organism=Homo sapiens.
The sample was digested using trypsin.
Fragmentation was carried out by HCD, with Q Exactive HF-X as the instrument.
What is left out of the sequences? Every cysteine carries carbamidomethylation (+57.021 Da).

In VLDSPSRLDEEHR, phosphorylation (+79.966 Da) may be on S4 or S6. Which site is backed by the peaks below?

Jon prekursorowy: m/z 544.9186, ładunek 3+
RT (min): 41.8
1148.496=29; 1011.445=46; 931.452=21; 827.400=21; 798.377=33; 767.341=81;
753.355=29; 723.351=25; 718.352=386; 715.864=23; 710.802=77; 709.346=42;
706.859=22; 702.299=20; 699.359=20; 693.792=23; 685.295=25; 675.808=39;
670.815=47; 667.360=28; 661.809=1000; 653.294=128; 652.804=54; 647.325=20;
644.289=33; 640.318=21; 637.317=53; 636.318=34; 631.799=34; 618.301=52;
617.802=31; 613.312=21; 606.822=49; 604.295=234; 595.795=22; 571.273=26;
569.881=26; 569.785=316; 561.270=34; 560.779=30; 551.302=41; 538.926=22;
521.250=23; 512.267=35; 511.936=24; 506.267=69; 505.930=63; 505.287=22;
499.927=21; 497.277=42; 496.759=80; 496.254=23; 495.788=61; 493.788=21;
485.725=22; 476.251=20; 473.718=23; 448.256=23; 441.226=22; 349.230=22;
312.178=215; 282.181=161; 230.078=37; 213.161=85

The site that agrees with y8++ at 521.250 and y9++ at 569.785 is S4 and not S6. The modification lies on S4, hence VLDS(+79.97)PSRLDEEHR.

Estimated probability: 0.98
Ion assignments: {"661.81": "y11-H3PO4++", "718.35": "y12-H3PO4++", "569.79": "y9++", "604.30": "y10-H3PO4++", "312.18": "y2", "653.29": "y10++", "213.16": "b2", "767.34": "y12++", "710.80": "y11++", "512.27": "prec-H3PO4+++", "561.27": "y9-NH3++", "798.38": "y6", "644.29": "y10-H2O++", "560.78": "y9-H2O++", "685.30": "y5", "521.25": "y8++", "441.23": "y3"}